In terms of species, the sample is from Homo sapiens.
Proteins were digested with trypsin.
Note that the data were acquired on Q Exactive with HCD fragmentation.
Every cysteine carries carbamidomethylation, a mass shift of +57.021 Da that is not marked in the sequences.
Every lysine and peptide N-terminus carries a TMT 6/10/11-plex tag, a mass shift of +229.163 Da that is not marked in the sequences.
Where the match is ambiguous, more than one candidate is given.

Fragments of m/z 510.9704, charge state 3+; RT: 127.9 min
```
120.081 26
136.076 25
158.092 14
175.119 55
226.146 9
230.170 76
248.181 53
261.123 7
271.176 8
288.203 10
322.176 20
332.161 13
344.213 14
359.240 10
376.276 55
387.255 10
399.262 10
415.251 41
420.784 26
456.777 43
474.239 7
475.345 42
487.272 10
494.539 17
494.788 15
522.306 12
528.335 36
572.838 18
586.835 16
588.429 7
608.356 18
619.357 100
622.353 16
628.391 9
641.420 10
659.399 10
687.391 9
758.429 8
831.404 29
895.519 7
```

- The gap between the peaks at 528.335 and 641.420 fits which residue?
  A gap of 113.085 fits leucine or isoleucine (L/I), residue mass 113.084.

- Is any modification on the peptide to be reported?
  None to report.

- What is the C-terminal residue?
  Arginine [R].

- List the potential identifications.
  NALLRDPYALR, confident, 99%

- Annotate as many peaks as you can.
  imm. Y = 136.076, y(1)-NH3 = 158.092, y(1) = 175.119, cleaved tag = 230.170, PY internal = 261.123, y(2)-NH3 = 271.176, y(2) = 288.203, PYA internal = 332.161, b(1) = 344.213, y(3) = 359.240, a(2) = 387.255, b(5)++ = 399.262, b(2) = 415.251, b(6)++ = 456.777, y(4) = 522.306, b(3) = 528.335, b(8)++ = 586.835, y(5) = 619.357, b(9)++ = 622.353, b(4) = 641.420, b(6)-NH3 = 895.519

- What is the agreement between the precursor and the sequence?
  +0.8 ppm, based on a calculated m/z of 510.9700.

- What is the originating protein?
  Phosphorylase b kinase gamma catalytic chain, liver/testis isoform (PHKG2, P15735), residues 334 to 344.

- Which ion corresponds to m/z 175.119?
  For m/z 175.119, the assignment is y(1): the last residue (R), charge 1+.